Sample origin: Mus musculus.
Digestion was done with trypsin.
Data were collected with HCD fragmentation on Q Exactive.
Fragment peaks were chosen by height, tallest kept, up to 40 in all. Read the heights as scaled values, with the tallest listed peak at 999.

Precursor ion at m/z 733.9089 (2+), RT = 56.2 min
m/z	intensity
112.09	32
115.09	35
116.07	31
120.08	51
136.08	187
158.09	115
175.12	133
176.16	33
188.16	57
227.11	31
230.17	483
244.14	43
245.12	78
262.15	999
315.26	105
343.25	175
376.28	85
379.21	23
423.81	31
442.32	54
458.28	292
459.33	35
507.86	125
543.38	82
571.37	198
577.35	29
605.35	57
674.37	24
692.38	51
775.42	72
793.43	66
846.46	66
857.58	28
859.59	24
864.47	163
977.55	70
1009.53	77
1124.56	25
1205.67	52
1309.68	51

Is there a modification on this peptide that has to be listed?
Yes, report a TMT 6/10/11-plex tag on the N-terminus.

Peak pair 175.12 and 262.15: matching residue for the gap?
Difference 87.03, in line with serine (S) (residue mass 87.03).

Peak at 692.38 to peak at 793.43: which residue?
Delta = 101.05; match: threonine (T) (residue mass 101.05).

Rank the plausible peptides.
1) [TMT6plex]-LDFSTAILDSR, firm

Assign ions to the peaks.
y1 175.12 | y2 262.15 | y9 1009.53 | y10 1124.56 | b1 343.25 | b2 458.28 | b3 605.35 | b4 692.38 | b5 793.43 | b6 864.47 | b7 977.55 | b9 1205.67 | y1-NH3 158.09 | y2-H2O 244.14 | y2-NH3 245.12 | b6-H2O 846.46 | a1 315.26 | a3 577.35 | imm(R-NH3) 112.09 | imm(F) 120.08 | tag ion 230.17